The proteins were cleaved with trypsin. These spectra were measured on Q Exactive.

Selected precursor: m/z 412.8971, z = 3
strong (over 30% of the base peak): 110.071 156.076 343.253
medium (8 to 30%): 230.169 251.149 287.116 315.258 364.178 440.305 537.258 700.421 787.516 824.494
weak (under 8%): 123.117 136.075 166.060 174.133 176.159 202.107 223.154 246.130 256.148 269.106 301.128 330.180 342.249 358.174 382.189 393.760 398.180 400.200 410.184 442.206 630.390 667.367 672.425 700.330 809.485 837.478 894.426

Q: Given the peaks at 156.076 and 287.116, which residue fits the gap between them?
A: A difference of 131.040 is observed; it matches methionine (M), residue mass 131.040.

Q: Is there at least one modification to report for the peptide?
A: Yes; a TMT 6/10/11-plex tag on the N-terminus.

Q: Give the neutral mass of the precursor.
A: The calculation (m/z − 1.00728) × 3 returns 1235.669 Da.

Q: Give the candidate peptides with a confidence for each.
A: [+229.1629]-LPPYHLMH - near certain

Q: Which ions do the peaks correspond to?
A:
* 156.076 = y1
* 287.116 = y2
* 400.200 = y3
* 537.258 = y4
* 894.426 = y7
* 343.253 = b1
* 440.305 = b2
* 700.421 = b4
* 837.478 = b5
* 269.106 = y2-18
* 382.189 = y3-18
* 315.258 = a1
* 672.425 = a4
* 809.485 = a5
* 223.154 = internal HL-28
* 251.149 = internal HL
* 301.128 = internal YH
* 358.174 = internal PPY
* 398.180 = internal PYH
* 110.071 = H immonium
* 136.075 = Y immonium
* 230.169 = tag ion

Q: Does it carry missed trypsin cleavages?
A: Zero missed sites.

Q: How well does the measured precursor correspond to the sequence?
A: Error in ppm: +0.5 (calculated m/z 412.8969).